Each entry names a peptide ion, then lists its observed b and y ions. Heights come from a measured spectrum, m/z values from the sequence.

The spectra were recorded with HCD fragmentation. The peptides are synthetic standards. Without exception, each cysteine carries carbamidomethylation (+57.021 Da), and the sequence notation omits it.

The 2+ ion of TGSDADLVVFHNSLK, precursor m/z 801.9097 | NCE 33
- (147.113 20) y1
- (159.076 29) b2
- (246.108 12) b3
- (260.197 7) y2
- (347.229 8) y3
- (361.135 20) b4
- (432.173 10) b5
- (461.272 31) y4
- (528.814 2) y9++
- (547.199 29) b6
- (598.331 47) y5
- (621.846 3) y11++
- (660.284 18) b7
- (679.359 3) y12++
- (722.875 6) y13++
- (745.399 66) y6
- (751.386 3) y14++
- (759.352 9) b8
- (844.468 100) y7
- (858.420 3) b9
- (943.536 68) y8
- (1056.620 39) y9
- (1142.548 2) b11
- (1171.647 49) y10
- (1242.684 20) y11
- (1343.623 3) b13
- (1357.711 9) y12
- (1444.743 4) y13

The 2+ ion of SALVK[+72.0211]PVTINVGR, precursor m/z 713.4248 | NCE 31
- (159.076 10) b2
- (175.119 14) y1
- (232.140 4) y2
- (272.160 48) b3
- (331.209 3) y3
- (371.229 13) b4
- (428.256 9) y8++
- (445.252 1) y4
- (528.314 15) y9++
- (571.345 8) b5
- (659.383 6) y6
- (758.452 6) y7
- (767.466 4) b7
- (855.505 100) y8
- (868.514 1) b8
- (1055.621 16) y9
- (1154.689 8) y10

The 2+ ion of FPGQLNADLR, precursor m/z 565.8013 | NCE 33
- (175.119 10) y1
- (245.128 10) b2
- (288.203 100) y2
- (294.659 1) y5++
- (302.150 5) b3
- (351.201 1) y6++
- (403.230 6) y3
- (415.230 2) y7++
- (430.208 7) b4
- (443.741 1) y8++
- (474.267 8) y4
- (492.267 67) y9++
- (543.293 3) b5
- (588.310 31) y5
- (657.336 1) b6
- (701.394 38) y6
- (829.453 16) y7
- (843.400 10) b8
- (886.474 87) y8
- (983.527 17) y9

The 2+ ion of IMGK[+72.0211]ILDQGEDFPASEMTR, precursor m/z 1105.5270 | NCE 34
- (175.119 29) y1
- (245.132 22) b2
- (276.167 11) y2
- (302.153 3) b3
- (407.207 24) y3
- (502.269 67) b4
- (536.250 8) y4
- (615.353 21) b5
- (623.282 15) y5
- (694.319 5) y6
- (728.438 7) b6
- (791.372 100) y7
- (843.464 6) b7
- (938.440 100) y8
- (1053.467 24) y9
- (1182.510 14) y10
- (1239.531 79) y11
- (1367.590 46) y12
- (1482.617 61) y13
- (1595.701 79) y14
- (1708.785 29) y15
- (1965.922 6) y17

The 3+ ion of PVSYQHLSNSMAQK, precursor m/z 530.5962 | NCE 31
- (147.113 100) y1
- (197.128 93) b2
- (275.171 11) y2
- (284.160 19) b3
- (346.208 7) y3
- (356.674 23) b6++
- (413.216 15) b7++
- (477.249 19) y4
- (508.253 8) y9++
- (513.754 13) b9++
- (557.270 38) b10++
- (564.281 11) y5
- (575.282 24) b5
- (678.324 15) y6
- (697.330 83) y12++
- (712.341 21) b6
- (746.864 32) y13++
- (765.356 58) y7
- (878.440 26) y8
- (1015.499 16) y9
- (1315.610 2) b12

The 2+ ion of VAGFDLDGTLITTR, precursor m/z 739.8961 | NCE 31
- (171.113 55) b2
- (175.119 87) y1
- (228.134 68) b3
- (276.167 12) y2
- (375.203 4) b4
- (377.214 41) y3
- (490.230 14) b5
- (490.298 26) y4
- (495.285 1) y9++
- (603.314 4) b6
- (603.382 18) y5
- (626.333 1) y11++
- (654.843 1) y12++
- (690.362 2) y13++
- (704.430 16) y6
- (718.341 5) b7
- (761.452 84) y7
- (876.410 1) b9
- (876.479 100) y8
- (989.494 1) b10
- (989.563 57) y9
- (1104.589 68) y10
- (1251.658 13) y11
- (1304.673 7) b13
- (1308.679 49) y12
- (1379.717 7) y13

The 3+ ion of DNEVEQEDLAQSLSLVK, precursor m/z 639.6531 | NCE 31
- (147.113 94) y1
- (230.077 87) b2
- (246.181 33) y2
- (359.120 82) b3
- (359.265 2) y3
- (387.740 3) y7++
- (446.297 43) y4
- (458.188 36) b4
- (537.314 2) y10++
- (587.231 39) b5
- (601.835 8) y11++
- (646.413 100) y6
- (715.289 16) b6
- (730.386 9) y13++
- (774.472 61) y7
- (844.332 8) b7
- (844.441 9) y15++
- (845.509 77) y8
- (901.463 1) y16++
- (958.593 12) y9
- (959.359 27) b8
- (1072.443 11) b9
- (1073.620 5) y10
- (1143.480 1) b10
- (1202.663 2) y11

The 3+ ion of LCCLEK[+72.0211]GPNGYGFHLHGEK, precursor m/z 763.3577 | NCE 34
- (147.113 60) y1
- (276.155 14) y2
- (333.177 85) y3
- (360.693 12) y6++
- (434.227 6) y7++
- (462.738 7) y8++
- (470.236 100) y4
- (572.780 12) y10++
- (583.320 43) y5
- (629.802 8) y11++
- (678.328 31) y12++
- (706.839 74) y13++
- (720.379 87) y6
- (806.897 45) y14++
- (867.447 21) y7
- (871.418 24) y15++
- (924.469 93) y8
- (927.960 21) y16++
- (1087.532 34) y9
- (1144.553 67) y10
- (1258.596 20) y11
- (1355.649 44) y12
- (1412.671 86) y13
- (1612.787 11) y14

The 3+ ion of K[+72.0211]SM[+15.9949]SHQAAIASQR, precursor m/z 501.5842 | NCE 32
- (175.119 17) y1
- (231.127 1) y4++
- (287.669 4) y5++
- (288.155 10) b2
- (303.178 8) y2
- (323.188 1) y6++
- (330.145 7) b5++
- (390.210 31) y3
- (394.174 66) b6++
- (422.735 1) y8++
- (429.692 44) b7++
- (435.191 4) b3
- (461.247 100) y4
- (465.211 25) b8++
- (491.265 14) y9++
- (521.753 3) b9++
- (522.223 2) b4
- (534.781 6) y10++
- (574.331 69) y5
- (600.788 1) b11++
- (608.299 20) y11++
- (645.368 59) y6
- (651.815 37) y12++
- (659.282 22) b5
- (716.405 59) y7
- (787.340 4) b6
- (844.464 20) y8
- (858.377 5) b7
- (929.415 16) b8
- (1042.499 1) b9
- (1068.554 1) y10

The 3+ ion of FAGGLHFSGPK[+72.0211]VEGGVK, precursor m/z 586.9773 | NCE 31
- (147.113 34) y1
- (219.113 57) b2
- (246.181 4) y2
- (276.134 15) b3
- (292.153 5) b6++
- (294.671 1) y6++
- (303.203 5) y3
- (333.156 2) b4
- (360.224 43) y4
- (443.256 26) y8++
- (446.240 2) b5
- (486.240 1) b10++
- (489.267 36) y5
- (515.282 1) y10++
- (583.299 18) b6
- (588.335 27) y6
- (588.817 1) y11++
- (635.833 1) b12++
- (657.346 41) y12++
- (700.354 1) b13++
- (730.367 6) b7
- (742.399 10) y14++
- (770.910 100) y15++
- (788.451 9) y7
- (806.428 86) y16++
- (874.421 10) b9
- (885.504 18) y8
- (942.525 33) y9
- (971.473 1) b10
- (1029.557 46) y10
- (1171.589 3) b11
- (1176.626 47) y11
- (1270.658 1) b12
- (1313.685 7) y12
- (1513.743 1) b15